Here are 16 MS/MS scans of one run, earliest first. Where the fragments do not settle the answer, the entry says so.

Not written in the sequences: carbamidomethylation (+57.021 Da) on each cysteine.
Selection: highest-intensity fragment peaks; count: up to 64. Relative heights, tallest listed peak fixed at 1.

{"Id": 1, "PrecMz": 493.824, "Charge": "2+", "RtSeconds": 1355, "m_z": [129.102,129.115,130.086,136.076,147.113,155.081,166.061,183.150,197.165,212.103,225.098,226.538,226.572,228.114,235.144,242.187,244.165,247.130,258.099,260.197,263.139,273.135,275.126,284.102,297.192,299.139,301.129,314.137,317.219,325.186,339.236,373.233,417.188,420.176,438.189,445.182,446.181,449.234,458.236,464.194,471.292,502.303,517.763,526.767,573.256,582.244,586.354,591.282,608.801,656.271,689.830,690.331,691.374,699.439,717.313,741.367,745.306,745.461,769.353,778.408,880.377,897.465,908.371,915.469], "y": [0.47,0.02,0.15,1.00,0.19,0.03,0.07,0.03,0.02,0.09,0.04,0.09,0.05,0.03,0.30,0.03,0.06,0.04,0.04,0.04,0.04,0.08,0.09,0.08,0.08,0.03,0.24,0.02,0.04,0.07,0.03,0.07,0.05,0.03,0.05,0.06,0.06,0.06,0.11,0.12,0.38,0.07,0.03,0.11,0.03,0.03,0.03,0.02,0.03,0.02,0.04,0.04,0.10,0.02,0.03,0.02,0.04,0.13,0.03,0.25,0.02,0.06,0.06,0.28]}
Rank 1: KLPIKYPK, good
Monoisotopic mass: 985.6324 Da
Matched intensity: 36%
Interpreted peaks: 147.113 is y1, 244.165 is y2, 745.461 is y6, 373.233 is y6 2+, 242.187 is b2, 339.236 is b3, 129.102 is y1-H2O, 130.086 is y1-NH3, 502.303 is internal PIKY, 136.076 is imm(Y)
Likely co-fragmented peptide: VYYHHSGYPGGLK (3+, m/z 493.25): 260.197 is y2, 263.139 is b2, 317.219 is y3, 471.292 is y5, 691.374 is y7, 778.408 is y8, 915.469 is y9

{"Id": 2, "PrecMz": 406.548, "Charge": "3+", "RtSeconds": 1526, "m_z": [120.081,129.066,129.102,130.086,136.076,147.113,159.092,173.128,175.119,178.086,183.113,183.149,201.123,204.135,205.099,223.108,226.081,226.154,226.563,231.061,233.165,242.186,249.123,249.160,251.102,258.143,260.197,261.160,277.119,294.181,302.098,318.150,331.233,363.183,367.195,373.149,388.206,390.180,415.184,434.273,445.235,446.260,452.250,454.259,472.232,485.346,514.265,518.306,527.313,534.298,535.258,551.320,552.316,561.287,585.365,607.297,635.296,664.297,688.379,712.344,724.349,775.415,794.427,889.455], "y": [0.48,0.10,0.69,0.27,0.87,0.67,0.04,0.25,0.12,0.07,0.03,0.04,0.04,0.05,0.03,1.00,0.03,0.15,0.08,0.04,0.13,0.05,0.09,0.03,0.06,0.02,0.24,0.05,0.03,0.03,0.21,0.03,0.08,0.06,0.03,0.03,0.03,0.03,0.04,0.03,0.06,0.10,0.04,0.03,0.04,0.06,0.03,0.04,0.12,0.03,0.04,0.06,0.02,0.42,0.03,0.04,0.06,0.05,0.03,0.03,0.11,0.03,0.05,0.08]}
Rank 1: GASINSHVGTFK, firm
Monoisotopic mass: 1216.6200 Da
Matched intensity: 33%
Interpreted peaks: 147.113 is y1, 294.181 is y2, 452.250 is y4, 551.320 is y5, 688.379 is y6, 775.415 is y7, 388.206 is y7 2+, 889.455 is y8, 445.235 is y8 2+, 129.066 is b2, 129.102 is y1-H2O, 130.086 is y1-NH3, 534.298 is y5-NH3, 258.143 is internal VGT, 120.081 is imm(F)

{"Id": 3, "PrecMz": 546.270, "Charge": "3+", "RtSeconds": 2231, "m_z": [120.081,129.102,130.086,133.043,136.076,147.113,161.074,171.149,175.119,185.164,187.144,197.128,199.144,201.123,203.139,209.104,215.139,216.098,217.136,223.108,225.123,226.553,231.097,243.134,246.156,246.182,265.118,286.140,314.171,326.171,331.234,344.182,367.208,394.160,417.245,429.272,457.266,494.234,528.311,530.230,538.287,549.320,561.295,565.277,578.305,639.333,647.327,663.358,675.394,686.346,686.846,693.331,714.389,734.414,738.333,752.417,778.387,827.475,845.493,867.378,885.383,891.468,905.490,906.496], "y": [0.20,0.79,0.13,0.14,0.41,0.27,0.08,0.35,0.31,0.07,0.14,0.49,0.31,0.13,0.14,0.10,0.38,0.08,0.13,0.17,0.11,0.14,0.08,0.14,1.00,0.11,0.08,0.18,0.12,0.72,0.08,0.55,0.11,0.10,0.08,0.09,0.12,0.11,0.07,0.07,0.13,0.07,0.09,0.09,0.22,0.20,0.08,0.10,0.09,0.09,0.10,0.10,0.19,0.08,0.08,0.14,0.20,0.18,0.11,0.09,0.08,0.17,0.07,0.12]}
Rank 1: EVRPNCELTYEVK, good
Monoisotopic mass: 1635.7927 Da
Matched intensity: 26%
Interpreted peaks: 147.113 is y1, 246.182 is y2, 538.287 is y4, 639.333 is y5, 752.417 is y6, 885.383 is b7, 129.102 is y1-H2O, 130.086 is y1-NH3, 734.414 is y6-H2O, 367.208 is b3-H2O, 578.305 is b5-H2O, 738.333 is b6-H2O, 867.378 is b7-H2O, 201.123 is a2, 133.043 is imm(C(cam)), 136.076 is imm(Y)

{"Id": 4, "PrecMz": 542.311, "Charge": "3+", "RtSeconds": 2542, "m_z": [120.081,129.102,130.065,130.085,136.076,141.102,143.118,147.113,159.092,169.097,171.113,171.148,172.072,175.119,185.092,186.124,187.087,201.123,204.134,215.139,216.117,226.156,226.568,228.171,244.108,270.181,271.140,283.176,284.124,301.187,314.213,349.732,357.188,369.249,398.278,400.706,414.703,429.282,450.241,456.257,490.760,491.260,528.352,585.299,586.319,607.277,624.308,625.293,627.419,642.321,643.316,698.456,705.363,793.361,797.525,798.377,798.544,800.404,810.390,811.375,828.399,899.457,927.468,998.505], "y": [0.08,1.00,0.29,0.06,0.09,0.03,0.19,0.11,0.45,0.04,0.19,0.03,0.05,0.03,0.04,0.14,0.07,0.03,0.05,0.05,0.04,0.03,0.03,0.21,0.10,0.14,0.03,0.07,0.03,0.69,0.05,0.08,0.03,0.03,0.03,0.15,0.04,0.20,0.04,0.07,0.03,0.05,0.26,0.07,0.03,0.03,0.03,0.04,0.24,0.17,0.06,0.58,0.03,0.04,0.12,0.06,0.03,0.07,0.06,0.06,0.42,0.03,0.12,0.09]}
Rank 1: GKGNVEGWVAVVKPGK, firm
Monoisotopic mass: 1623.9097 Da
Matched intensity: 82%
Interpreted peaks: 147.113 is y1, 204.134 is y2, 301.187 is y3, 429.282 is y4, 528.352 is y5, 627.419 is y6, 314.213 is y6 2+, 698.456 is y7, 349.732 is y7 2+, 797.525 is y8, 186.124 is b2, 357.188 is b4, 456.257 is b5, 585.299 is b6, 642.321 is b7, 828.399 is b8, 414.703 is b8 2+, 927.468 is b9, 998.505 is b10, 129.102 is y1-H2O, 130.085 is y1-NH3, 283.176 is y3-H2O, 169.097 is b2-NH3, 624.308 is b7-H2O, 625.293 is b7-NH3, 810.390 is b8-H2O, 811.375 is b8-NH3, 800.404 is a8, 143.118 is internal VA-CO, 171.113 is internal VA, 172.072 is internal GN, 226.156 is internal KP, 228.171 is internal VK, 244.108 is internal GW, 270.181 is internal VAV, 271.140 is internal GNV, 369.249 is internal VAVV, 398.278 is internal AVVK, 159.092 is imm(W)

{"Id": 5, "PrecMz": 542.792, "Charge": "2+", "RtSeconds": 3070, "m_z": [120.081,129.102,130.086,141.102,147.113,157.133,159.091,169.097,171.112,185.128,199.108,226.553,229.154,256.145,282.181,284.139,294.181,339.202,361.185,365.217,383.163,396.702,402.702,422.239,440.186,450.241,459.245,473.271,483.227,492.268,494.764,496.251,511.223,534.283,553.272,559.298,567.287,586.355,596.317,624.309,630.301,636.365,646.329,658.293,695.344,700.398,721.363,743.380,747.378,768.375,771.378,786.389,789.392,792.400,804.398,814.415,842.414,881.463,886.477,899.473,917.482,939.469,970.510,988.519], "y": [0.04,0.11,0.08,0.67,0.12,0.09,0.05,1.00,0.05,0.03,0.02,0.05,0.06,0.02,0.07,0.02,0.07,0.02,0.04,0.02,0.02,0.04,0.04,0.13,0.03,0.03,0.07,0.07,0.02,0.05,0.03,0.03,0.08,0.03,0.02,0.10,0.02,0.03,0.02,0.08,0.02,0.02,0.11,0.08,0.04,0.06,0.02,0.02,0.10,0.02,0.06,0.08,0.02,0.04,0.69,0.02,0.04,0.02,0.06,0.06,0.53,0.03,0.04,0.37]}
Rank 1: TPWNLPAGTK, good
Monoisotopic mass: 1083.5713 Da
Matched intensity: 12%
Interpreted peaks: 147.113 is y1, 473.271 is y5, 586.355 is y6, 700.398 is y7, 886.477 is y8, 492.268 is y9 2+, 199.108 is b2, 129.102 is y1-H2O, 130.086 is y1-NH3, 171.112 is a2, 534.283 is precursor-NH3 2+, 159.091 is imm(W)

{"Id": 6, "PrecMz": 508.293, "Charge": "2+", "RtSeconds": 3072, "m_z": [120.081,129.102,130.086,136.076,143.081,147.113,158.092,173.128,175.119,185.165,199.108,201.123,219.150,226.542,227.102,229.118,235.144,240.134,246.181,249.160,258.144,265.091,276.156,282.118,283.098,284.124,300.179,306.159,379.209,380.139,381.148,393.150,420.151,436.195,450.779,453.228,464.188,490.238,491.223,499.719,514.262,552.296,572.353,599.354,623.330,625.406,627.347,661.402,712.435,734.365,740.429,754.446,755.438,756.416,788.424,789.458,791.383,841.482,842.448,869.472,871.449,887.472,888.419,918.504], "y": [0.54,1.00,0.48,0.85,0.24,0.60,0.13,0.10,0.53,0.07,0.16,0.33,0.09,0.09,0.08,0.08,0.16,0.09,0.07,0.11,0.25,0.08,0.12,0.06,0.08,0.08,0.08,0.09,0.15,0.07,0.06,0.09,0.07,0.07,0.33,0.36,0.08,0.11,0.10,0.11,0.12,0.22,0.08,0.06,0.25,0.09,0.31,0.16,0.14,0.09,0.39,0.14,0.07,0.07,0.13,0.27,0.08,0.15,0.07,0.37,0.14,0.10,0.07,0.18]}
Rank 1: DIREILEK, firm
Monoisotopic mass: 1014.5710 Da
Matched intensity: 39%
Interpreted peaks: 147.113 is y1, 276.156 is y2, 450.779 is y7 2+, 229.118 is b2, 514.262 is b4, 627.347 is b5, 740.429 is b6, 869.472 is b7, 129.102 is y1-H2O, 130.086 is y1-NH3, 258.144 is y2-H2O, 201.123 is a2, 599.354 is a5, 712.435 is a6, 841.482 is a7

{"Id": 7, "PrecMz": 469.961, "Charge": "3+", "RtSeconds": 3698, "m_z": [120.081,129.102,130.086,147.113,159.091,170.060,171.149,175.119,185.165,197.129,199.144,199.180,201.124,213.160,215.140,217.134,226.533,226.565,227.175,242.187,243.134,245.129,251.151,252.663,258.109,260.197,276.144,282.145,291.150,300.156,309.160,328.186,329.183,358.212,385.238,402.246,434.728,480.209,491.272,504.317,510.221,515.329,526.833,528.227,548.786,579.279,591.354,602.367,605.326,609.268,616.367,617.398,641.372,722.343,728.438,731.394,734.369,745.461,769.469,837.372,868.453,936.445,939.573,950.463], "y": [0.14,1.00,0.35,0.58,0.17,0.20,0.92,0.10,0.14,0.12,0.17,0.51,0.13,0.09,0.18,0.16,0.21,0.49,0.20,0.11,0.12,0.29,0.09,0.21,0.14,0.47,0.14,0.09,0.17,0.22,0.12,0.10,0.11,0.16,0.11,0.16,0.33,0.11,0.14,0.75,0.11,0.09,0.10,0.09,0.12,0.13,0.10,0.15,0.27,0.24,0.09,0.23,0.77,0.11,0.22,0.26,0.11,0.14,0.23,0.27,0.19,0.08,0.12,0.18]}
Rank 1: LLEIGIKPAGLGAR, good
Monoisotopic mass: 1406.8609 Da
Matched intensity: 16%
Interpreted peaks: 175.119 is y1, 641.372 is y7, 769.469 is y8, 385.238 is y8 2+, 939.573 is y10, 526.833 is y11 2+, 591.354 is y12 2+, 227.175 is b2, 199.180 is a2

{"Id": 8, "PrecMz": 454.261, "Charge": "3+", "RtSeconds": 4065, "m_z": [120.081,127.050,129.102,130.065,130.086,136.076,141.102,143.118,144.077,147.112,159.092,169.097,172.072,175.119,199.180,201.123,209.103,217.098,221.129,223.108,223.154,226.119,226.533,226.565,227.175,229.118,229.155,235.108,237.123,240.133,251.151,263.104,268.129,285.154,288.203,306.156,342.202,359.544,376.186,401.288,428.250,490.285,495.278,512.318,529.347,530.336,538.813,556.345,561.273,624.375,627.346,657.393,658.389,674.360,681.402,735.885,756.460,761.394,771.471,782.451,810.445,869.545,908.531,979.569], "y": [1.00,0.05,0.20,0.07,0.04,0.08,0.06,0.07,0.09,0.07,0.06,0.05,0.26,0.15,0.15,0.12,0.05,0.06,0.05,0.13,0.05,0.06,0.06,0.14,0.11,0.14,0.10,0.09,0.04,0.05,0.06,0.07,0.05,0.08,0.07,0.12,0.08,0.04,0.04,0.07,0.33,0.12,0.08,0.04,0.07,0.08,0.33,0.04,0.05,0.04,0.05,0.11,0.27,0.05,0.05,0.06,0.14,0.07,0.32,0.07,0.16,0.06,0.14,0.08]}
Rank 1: NGLPAHLEQLLR, tentative; else NGLPAHLEQLIR, tentative
Interpreted peaks for the leading candidate: 175.119 is y1, 288.203 is y2, 401.288 is y3, 529.347 is y4, 658.389 is y5, 771.471 is y6, 908.531 is y7, 979.569 is y8, 490.285 is y8 2+, 538.813 is y9 2+, 359.544 is y9 3+, 172.072 is b2, 285.154 is b3, 512.318 is y4-NH3, 268.129 is b3-NH3, 144.077 is a2, 306.156 is internal PAH
Likely co-fragmented peptide: FDLLIVTKPPSK (3+, m/z 453.27): 147.112 is y1, 263.104 is b2, 376.186 is b3, 428.250 is y4, 556.345 is y5, 657.393 is y6, 756.460 is y7, 869.545 is y8

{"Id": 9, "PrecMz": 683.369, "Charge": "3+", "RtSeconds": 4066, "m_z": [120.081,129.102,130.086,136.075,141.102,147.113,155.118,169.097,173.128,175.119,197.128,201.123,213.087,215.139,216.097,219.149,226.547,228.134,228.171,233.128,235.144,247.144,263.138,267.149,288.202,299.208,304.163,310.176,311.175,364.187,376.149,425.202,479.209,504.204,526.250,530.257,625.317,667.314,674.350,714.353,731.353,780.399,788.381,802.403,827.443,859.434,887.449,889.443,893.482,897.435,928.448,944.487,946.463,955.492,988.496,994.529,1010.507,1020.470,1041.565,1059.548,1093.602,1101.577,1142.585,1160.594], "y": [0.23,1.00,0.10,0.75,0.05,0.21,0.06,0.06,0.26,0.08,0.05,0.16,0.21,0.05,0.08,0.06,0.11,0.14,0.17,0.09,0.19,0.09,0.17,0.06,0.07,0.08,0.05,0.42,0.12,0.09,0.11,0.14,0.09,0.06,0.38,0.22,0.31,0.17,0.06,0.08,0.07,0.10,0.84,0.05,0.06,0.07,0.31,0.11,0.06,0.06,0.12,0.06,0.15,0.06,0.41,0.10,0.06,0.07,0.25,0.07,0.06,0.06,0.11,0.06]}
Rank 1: KGDWVQIQVTILHPEER, good
Monoisotopic mass: 2047.0851 Da
Matched intensity: 11%
Interpreted peaks: 175.119 is y1, 304.163 is y2, 530.257 is y4, 667.314 is y5, 780.399 is y6, 893.482 is y7, 994.529 is y8, 1093.602 is y9, 714.353 is b6, 827.443 is b7, 955.492 is b8, 169.097 is b2-NH3
Likely co-fragmented peptide: VKAPYDGAGSLTVYVTDYK (3+, m/z 683.02): 147.113 is y1, 228.171 is b2, 299.208 is b3, 310.176 is y2, 425.202 is y3, 526.250 is y4, 625.317 is y5, 674.350 is b6, 788.381 is y6, 802.403 is b8, 859.434 is b9, 887.449 is y7, 946.463 is b10, 988.496 is y8, 1059.548 is b11, 1101.577 is y9, 1160.594 is b12

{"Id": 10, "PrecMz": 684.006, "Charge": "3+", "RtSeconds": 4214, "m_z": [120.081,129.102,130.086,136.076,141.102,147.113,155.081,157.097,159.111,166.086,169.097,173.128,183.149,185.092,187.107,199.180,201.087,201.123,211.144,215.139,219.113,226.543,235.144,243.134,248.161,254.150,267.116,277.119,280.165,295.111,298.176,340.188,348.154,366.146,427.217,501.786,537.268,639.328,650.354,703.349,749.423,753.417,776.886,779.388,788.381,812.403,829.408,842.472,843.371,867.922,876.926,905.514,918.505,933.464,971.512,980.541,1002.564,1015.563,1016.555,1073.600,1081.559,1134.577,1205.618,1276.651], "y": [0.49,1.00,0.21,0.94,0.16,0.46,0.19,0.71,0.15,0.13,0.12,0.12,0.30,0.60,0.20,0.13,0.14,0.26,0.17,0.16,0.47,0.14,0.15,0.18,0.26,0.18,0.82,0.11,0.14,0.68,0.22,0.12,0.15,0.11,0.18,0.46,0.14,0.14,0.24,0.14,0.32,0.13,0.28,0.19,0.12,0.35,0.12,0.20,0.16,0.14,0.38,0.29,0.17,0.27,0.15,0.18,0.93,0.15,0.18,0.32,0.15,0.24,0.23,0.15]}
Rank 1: SPLEAFEAAYEHEKSITK, firm
Monoisotopic mass: 2049.0055 Da
Matched intensity: 46%
Interpreted peaks: 147.113 is y1, 248.161 is y2, 842.472 is y7, 971.512 is y8, 1134.577 is y9, 1205.618 is y10, 1276.651 is y11, 703.349 is y12 2+, 776.886 is y13 2+, 812.403 is y14 2+, 876.926 is y15 2+, 933.464 is y16 2+, 185.092 is b2, 298.176 is b3, 427.217 is b4, 129.102 is y1-H2O, 130.086 is y1-NH3, 867.922 is y15-H2O 2+, 280.165 is b3-H2O, 157.097 is a2, 340.188 is internal PLE, 348.154 is internal EAF, 120.081 is imm(F), 136.076 is imm(Y)

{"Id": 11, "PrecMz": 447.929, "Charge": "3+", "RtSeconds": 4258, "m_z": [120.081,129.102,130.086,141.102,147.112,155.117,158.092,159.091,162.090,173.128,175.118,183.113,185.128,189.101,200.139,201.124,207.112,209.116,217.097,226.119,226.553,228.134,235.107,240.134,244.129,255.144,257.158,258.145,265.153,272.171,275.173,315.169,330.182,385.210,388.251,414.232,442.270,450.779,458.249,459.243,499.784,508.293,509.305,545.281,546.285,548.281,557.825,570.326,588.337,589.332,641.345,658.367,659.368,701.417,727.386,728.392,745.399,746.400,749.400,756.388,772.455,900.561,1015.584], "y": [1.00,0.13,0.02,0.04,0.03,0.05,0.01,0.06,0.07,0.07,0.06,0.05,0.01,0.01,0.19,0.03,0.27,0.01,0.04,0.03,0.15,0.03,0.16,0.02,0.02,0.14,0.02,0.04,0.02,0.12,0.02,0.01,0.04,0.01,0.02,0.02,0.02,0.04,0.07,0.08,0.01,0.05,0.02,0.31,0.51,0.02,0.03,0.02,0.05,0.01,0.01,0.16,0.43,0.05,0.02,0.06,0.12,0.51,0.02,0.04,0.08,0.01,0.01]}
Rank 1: NIVDKAIEALQK, good
Monoisotopic mass: 1340.7664 Da
Matched intensity: 15%
Interpreted peaks: 147.112 is y1, 275.173 is y2, 388.251 is y3, 588.337 is y5, 701.417 is y6, 772.455 is y7, 900.561 is y8, 450.779 is y8 2+, 1015.584 is y9, 508.293 is y9 2+, 557.825 is y10 2+, 228.134 is b2, 570.326 is b5, 129.102 is y1-H2O, 130.086 is y1-NH3, 257.158 is y2-H2O, 258.145 is y2-NH3, 442.270 is y4-NH3, 499.784 is y9-NH3 2+, 589.332 is b11-H2O 2+, 200.139 is a2
Likely co-fragmented peptide: FSISWPR (2+, m/z 446.74): 175.118 is y1, 235.107 is b2, 272.171 is y2, 458.249 is y3, 545.281 is y4, 658.367 is y5, 745.399 is y6

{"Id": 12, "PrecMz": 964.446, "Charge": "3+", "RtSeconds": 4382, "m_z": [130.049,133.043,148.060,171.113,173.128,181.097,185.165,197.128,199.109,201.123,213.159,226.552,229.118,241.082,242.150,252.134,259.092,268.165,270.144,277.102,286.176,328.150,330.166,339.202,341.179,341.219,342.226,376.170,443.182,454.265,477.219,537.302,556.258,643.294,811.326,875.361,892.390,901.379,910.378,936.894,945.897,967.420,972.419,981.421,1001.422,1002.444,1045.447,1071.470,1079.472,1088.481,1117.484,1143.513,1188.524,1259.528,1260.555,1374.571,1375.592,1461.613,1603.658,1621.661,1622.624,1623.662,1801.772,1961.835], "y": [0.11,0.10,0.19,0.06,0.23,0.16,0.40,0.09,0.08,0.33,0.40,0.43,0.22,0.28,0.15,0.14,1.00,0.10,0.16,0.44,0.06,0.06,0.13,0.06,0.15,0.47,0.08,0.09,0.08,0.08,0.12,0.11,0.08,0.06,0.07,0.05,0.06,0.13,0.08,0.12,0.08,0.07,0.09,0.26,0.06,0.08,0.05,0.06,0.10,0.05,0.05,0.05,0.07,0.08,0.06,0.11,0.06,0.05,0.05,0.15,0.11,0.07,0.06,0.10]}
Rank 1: VLQPETDLSCAKDAADSCPTAAITVEE, good
Monoisotopic mass: 2890.3212 Da
Matched intensity: 67%
Interpreted peaks: 148.060 is y1, 277.102 is y2, 376.170 is y3, 477.219 is y4, 213.159 is b2, 341.219 is b3, 1961.835 is b18, 981.421 is b18 2+, 130.049 is y1-H2O, 259.092 is y2-H2O, 972.419 is b18-H2O 2+, 1071.470 is b20-H2O 2+, 185.165 is a2, 171.113 is internal PT-CO, 173.128 is internal LS-CO, 181.097 is internal PT-H2O, 199.109 is internal PT, 201.123 is internal LS, 229.118 is internal DL, 242.150 is internal LQ, 252.134 is internal PTA-H2O, 268.165 is internal AIT-H2O, 270.144 is internal PTA, 286.176 is internal AIT, 328.150 is internal PET, 330.166 is internal TDL, 339.202 is internal LQP, 341.179 is internal PTAA, 454.265 is internal PTAAI, 556.258 is internal PETDL, 643.294 is internal PETDLS, 133.043 is imm(C(cam))

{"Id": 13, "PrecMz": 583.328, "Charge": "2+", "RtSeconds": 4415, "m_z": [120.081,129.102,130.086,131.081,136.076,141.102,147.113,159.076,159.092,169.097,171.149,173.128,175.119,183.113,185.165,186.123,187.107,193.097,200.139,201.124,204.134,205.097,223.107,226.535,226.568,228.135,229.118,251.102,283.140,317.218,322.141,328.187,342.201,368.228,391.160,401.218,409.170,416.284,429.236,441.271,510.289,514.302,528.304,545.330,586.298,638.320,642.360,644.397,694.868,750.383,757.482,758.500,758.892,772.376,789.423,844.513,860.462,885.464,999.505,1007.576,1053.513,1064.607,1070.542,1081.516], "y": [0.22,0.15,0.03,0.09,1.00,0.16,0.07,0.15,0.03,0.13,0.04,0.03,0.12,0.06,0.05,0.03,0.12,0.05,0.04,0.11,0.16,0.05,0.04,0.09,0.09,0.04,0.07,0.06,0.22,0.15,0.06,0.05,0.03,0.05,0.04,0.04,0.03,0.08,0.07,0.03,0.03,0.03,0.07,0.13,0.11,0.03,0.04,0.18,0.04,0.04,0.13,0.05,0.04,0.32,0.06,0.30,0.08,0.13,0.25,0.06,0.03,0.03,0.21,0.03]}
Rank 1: TGYSLVEVLGK, firm
Monoisotopic mass: 1164.6390 Da
Matched intensity: 55%
Interpreted peaks: 147.113 is y1, 204.134 is y2, 317.218 is y3, 416.284 is y4, 545.330 is y5, 644.397 is y6, 757.482 is y7, 844.513 is y8, 1007.576 is y9, 1064.607 is y10, 159.076 is b2, 322.141 is b3, 409.170 is b4, 129.102 is y1-H2O, 130.086 is y1-NH3, 186.123 is y2-H2O, 187.107 is y2-NH3, 528.304 is y5-NH3, 391.160 is b4-H2O, 131.081 is a2, 173.128 is internal SL-CO, 183.113 is internal SL-H2O, 201.124 is internal SL, 223.107 is internal YS-CO, 229.118 is internal VE, 251.102 is internal YS, 328.187 is internal VEV, 342.201 is internal LVE, 429.236 is internal SLVE, 441.271 is internal LVEV, 136.076 is imm(Y)

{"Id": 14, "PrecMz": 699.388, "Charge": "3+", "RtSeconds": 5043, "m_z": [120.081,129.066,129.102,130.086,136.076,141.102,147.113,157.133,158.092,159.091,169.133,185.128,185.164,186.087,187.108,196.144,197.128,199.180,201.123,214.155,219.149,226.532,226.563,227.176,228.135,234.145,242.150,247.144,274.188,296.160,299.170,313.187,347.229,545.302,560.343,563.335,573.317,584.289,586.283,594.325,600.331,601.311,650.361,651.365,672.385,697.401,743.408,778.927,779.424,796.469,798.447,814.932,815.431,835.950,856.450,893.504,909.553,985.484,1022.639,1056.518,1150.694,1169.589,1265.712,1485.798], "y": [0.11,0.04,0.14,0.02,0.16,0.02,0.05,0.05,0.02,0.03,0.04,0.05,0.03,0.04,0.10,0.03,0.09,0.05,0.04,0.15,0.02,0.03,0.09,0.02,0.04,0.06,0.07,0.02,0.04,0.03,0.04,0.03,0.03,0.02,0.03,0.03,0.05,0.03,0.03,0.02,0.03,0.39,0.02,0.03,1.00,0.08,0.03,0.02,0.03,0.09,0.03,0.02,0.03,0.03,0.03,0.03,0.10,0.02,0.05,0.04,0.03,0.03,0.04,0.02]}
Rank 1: QIALNAGYDGAIIVHNVLSK, firm
Monoisotopic mass: 2095.1426 Da
Matched intensity: 35%
Interpreted peaks: 147.113 is y1, 234.145 is y2, 347.229 is y3, 560.343 is y5, 697.401 is y6, 796.469 is y7, 909.553 is y8, 1022.639 is y9, 1150.694 is y11, 1265.712 is y12, 1485.798 is y14, 743.408 is y14 2+, 778.927 is y15 2+, 835.950 is y16 2+, 242.150 is b2, 313.187 is b3, 129.102 is y1-H2O, 130.086 is y1-NH3, 296.160 is b3-NH3, 594.325 is b6-NH3, 650.361 is b7-H2O, 985.484 is b10-H2O, 1056.518 is b11-H2O, 1169.589 is b12-H2O, 214.155 is a2, 299.170 is internal ALN, 136.076 is imm(Y), 779.424 is y15 2+ M+1

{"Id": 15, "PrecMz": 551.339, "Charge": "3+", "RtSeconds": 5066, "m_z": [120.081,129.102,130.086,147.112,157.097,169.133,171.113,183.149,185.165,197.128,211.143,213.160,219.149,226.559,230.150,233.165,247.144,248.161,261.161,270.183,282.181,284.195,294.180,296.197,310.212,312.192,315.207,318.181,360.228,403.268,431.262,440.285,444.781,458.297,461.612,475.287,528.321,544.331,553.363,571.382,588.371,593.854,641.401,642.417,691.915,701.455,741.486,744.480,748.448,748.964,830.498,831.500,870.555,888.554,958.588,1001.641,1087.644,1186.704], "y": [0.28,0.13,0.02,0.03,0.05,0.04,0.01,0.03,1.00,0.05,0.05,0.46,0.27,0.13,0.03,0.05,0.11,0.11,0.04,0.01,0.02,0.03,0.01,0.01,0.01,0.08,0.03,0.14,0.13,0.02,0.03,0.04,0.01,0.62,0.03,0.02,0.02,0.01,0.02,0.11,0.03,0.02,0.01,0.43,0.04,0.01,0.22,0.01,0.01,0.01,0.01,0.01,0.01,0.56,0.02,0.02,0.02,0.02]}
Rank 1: GVLPVVEKEILSQIK, good
Monoisotopic mass: 1650.9920 Da
Matched intensity: 8%
Interpreted peaks: 147.112 is y1, 475.287 is y4, 588.371 is y5, 701.455 is y6, 830.498 is y7, 958.588 is y8, 1087.644 is y9, 1186.704 is y10, 593.854 is y10 2+, 691.915 is y12 2+, 461.612 is y12 3+, 748.448 is y13 2+, 157.097 is b2, 270.183 is b3, 130.086 is y1-NH3, 129.102 is a2
Likely co-fragmented peptide: VIFVALPLTK (2+, m/z 550.86): 213.160 is b2, 248.161 is y2, 360.228 is b3, 458.297 is y4, 571.382 is y5, 642.417 is y6, 741.486 is y7, 888.554 is y8, 1001.641 is y9

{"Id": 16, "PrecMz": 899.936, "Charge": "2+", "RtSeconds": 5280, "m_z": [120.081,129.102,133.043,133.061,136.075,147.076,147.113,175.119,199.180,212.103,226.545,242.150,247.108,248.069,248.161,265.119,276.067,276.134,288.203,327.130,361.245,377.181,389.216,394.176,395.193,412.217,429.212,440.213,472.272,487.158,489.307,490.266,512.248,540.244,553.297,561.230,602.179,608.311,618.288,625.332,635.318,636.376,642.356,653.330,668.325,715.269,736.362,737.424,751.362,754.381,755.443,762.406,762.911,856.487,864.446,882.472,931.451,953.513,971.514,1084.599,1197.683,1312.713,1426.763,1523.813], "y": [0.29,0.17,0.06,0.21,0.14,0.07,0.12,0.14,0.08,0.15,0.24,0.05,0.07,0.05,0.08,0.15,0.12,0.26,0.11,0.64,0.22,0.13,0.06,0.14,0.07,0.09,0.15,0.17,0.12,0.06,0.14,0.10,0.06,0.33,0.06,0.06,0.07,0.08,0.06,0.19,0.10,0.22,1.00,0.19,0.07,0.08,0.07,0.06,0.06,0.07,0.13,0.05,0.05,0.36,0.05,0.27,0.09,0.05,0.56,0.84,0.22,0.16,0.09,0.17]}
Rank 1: DCPNDILDTIPQEIR, firm
Monoisotopic mass: 1797.8567 Da
Matched intensity: 54%
Interpreted peaks: 175.119 is y1, 288.203 is y2, 642.356 is y5, 755.443 is y6, 856.487 is y7, 971.514 is y8, 1084.599 is y9, 1197.683 is y10, 1312.713 is y11, 1426.763 is y12, 1523.813 is y13, 762.406 is y13 2+, 276.067 is b2, 487.158 is b4, 602.179 is b5, 715.269 is b6, 625.332 is y5-NH3, 737.424 is y6-H2O, 953.513 is y8-H2O, 248.069 is a2, 212.103 is internal PN, 327.130 is internal PND, 440.213 is internal PNDI, 553.297 is internal PNDIL, 668.325 is internal PNDILD, 133.043 is imm(C(cam)), 762.911 is y13 2+ M+1

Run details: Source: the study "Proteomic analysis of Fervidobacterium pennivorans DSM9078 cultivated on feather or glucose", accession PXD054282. The sample comes from Fervidobacterium pennivorans DSM 9078. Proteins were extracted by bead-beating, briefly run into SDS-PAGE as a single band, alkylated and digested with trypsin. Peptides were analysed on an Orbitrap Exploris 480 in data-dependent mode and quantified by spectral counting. Sample conditions: strain: DSM 9078; genome: CP003260. enzyme=trypsin. Tandem mass spectra were obtained on Orbitrap Exploris 480.